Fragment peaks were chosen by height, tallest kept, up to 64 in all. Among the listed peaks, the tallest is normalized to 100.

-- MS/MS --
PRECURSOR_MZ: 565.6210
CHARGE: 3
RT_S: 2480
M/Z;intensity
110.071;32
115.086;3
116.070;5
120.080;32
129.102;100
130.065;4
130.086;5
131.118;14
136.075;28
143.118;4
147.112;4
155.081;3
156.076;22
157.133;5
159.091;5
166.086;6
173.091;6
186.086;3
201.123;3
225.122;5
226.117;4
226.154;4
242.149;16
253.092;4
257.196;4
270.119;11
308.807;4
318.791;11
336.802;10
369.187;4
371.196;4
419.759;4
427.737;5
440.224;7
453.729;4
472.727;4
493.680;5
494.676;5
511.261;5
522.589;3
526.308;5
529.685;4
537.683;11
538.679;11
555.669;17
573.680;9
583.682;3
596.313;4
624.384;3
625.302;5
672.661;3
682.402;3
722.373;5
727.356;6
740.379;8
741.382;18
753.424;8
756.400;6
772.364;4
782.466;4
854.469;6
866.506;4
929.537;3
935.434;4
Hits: {"LQMMKKYFNAAVNH": "99%"}
PTMs: none | Elemental formula: C76H119N21O19S2 | Calculated mass: 1693.8433 Da | Explained intensity: 35% | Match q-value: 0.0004 | Protein match: Neuroserpin (SERPINI1, Q99574) | Position in protein: 125-138 | Observed mass: 1693.841 Da | Stretches of unproven order: L1-Q2
Identified fragments: 156.08 = y1 | 270.12 = y2 | 369.19 = y3 | 440.22 = y4 | 511.26 = y5 | 625.30 = y6 | 772.36 = y7 | 935.43 = y8 | 596.31 = y10^2+ | 727.36 = y12^2+ | 242.15 = b2 | 253.09 = y2-NH3 | 225.12 = b2-NH3 | 453.73 = b7-NH3^2+ | 110.07 = immonium H | 120.08 = immonium F | 136.08 = immonium Y

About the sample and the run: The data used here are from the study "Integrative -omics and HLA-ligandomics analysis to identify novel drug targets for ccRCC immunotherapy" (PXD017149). The biological material was derived from Homo sapiens. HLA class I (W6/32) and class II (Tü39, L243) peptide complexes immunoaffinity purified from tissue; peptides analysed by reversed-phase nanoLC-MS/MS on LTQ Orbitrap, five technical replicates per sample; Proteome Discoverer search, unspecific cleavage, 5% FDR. Experimental condition: material: tumor tissue; clinical group: clear cell renal cell carcinoma; extract: HLA class II peptides (Tü39 and L243 immunoprecipitation). The peptides went into the measurement without being digested by a protease. The fragmentation method was HCD, and the measurements were made on LTQ Orbitrap.